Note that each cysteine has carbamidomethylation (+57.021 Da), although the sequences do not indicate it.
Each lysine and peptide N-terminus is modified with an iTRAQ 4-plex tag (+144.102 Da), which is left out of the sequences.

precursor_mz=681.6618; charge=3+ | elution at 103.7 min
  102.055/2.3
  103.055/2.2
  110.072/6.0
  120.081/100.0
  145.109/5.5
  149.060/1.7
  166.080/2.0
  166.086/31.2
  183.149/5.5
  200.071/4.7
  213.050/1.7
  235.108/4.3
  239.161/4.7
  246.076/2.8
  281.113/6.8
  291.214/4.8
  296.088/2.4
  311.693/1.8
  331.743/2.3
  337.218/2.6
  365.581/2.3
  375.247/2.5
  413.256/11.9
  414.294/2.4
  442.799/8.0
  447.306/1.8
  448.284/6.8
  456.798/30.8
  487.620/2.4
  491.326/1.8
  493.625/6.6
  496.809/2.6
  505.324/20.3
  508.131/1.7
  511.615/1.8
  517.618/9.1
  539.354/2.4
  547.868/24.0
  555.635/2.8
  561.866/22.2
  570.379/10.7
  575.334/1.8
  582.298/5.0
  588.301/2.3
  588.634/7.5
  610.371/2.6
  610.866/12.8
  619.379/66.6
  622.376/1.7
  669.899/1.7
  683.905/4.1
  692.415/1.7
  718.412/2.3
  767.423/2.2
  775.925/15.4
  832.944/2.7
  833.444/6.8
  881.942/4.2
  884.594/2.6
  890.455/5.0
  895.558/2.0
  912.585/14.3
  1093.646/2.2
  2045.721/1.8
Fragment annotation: imm(E) at 102.06 | imm(F) at 120.08 | whole tag at 145.11 | y1 at 166.09 | y2 at 281.11 | b2 at 414.29 | b5-NH3++ at 448.28 | b5++ at 456.80 | b6-NH3++ at 496.81 | b6++ at 505.32 | b7++ at 561.87 | b8-H2O++ at 610.37 | b8-NH3++ at 610.87 | b8++ at 619.38 | b9++ at 683.91 | b10-H3PO4++ at 718.41 | b11-H3PO4++ at 775.93 | b12-H3PO4++ at 832.94 | b12++ at 881.94 | a5 at 884.59 | b13-H3PO4++ at 890.46 | b5-NH3 at 895.56 | b5 at 912.59
Rank 1: IRKPEPLDES[+79.9663]DNDF 0.99
Elemental formula: C80[13C]6H136N21[15N]2O32P; Bond coverage: 8 of 13; Measured neutral mass: 2041.964 Da

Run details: The analysed material came from Mus musculus. Conditions of this sample: material: primary astrocytes; extract: singly phosphorylated peptides; fraction: 2. Proteolytic enzyme: trypsin. Instrument of acquisition: Q Exactive.